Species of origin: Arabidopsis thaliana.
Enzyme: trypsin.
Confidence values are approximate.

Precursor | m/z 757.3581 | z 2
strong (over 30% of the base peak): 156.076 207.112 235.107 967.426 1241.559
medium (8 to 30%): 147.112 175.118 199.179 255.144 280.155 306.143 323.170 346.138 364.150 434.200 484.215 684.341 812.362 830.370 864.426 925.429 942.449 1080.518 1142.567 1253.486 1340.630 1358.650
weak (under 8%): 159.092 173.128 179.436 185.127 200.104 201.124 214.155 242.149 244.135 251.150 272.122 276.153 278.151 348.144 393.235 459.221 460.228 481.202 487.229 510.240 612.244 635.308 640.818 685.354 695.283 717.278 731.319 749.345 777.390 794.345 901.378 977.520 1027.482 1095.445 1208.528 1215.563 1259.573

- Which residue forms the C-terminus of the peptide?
  Histidine, H.

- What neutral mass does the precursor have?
  Take the m/z, subtract 1.00728, multiply what remains by 2, and you get 1512.702 Da.

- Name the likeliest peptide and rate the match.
  AYAQIHLDDMTVH
Probability: 99%

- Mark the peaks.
  156.076 y1+, 173.128 TV-CO internal, 200.104 AQ internal, 201.124 TV internal, 207.112 a2+, 214.155 QI-CO internal, 235.107 b2+, 242.149 QI internal, 251.150 IH internal, 255.144 y2+, 278.151 a3+, 306.143 b3+, 434.200 b4+, 481.202 HLDD internal, 484.215 y8++, 487.229 y4+, 684.341 b6+, 717.278 y6+, 812.362 y7-H2O+, 830.370 y7+, 967.426 y8+, 1027.482 b9+, 1080.518 y9+, 1241.559 b11-H2O+, 1259.573 b11+, 1340.630 b12-H2O+, 1358.650 b12+

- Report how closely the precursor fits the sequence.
  The expected m/z is 757.3588, making the error -1.0 ppm.